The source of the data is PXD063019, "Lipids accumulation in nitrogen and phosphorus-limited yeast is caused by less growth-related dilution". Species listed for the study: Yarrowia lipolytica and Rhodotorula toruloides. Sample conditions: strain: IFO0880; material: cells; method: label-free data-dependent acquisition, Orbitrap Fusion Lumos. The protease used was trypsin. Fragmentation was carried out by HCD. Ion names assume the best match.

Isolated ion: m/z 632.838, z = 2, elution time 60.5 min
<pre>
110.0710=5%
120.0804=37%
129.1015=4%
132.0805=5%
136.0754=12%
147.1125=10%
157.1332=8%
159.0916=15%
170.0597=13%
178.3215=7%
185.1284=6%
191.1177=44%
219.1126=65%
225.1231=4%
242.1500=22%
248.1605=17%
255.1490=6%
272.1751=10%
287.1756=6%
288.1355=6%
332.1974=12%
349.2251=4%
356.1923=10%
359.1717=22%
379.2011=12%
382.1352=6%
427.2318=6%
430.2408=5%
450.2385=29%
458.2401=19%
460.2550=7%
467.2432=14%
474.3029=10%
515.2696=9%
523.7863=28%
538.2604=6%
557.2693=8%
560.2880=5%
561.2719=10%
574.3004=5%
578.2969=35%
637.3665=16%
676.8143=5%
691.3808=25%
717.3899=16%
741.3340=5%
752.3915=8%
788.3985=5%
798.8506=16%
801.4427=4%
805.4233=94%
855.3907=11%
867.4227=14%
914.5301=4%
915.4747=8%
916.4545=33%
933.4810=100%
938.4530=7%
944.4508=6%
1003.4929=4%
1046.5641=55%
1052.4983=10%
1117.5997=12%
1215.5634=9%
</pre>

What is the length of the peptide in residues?
A total of 11 residues.

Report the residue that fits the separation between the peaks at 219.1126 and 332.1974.
The step is 113.0848; leucine or isoleucine (L/I) has residue mass 113.0841 and matches it.

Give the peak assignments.
m/z 120.08: imm(F)
m/z 129.10: y1-H2O
m/z 147.11: y1
m/z 157.13: int. AI-CO
m/z 185.13: int. AI
m/z 191.12: a2
m/z 219.11: b2
m/z 242.15: int. IQ
m/z 248.16: y2
m/z 332.20: b3
m/z 356.19: int. IQN
m/z 379.20: y3
m/z 427.23: int. AIQN
m/z 450.24: y4
m/z 458.24: y8-H2O^2+
m/z 460.26: b4
m/z 467.24: y8^2+
m/z 515.27: y9-NH3^2+
m/z 523.79: y9^2+
m/z 557.27: b5-NH3
m/z 560.29: y5-H2O
m/z 561.27: y5-NH3
m/z 574.30: b5
m/z 578.30: y5
m/z 691.38: y6
m/z 788.40: y7-NH3
m/z 805.42: y7
m/z 915.47: y8-H2O
m/z 916.45: y8-NH3
m/z 933.48: y8
m/z 1046.56: y9
m/z 1117.60: y10

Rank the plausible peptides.
1. FAIQNIQAMTK, probability 99%

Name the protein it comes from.
Protein disulfide-isomerase (FGENESH: predicted gene_13.52, A0A0K3CT26, Rhodotorula toruloides), residues 355 to 365 (other genes whose proteins hold it: 3).

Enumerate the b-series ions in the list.
b2, b3, b4 and b5.

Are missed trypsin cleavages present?
Missed sites: 0.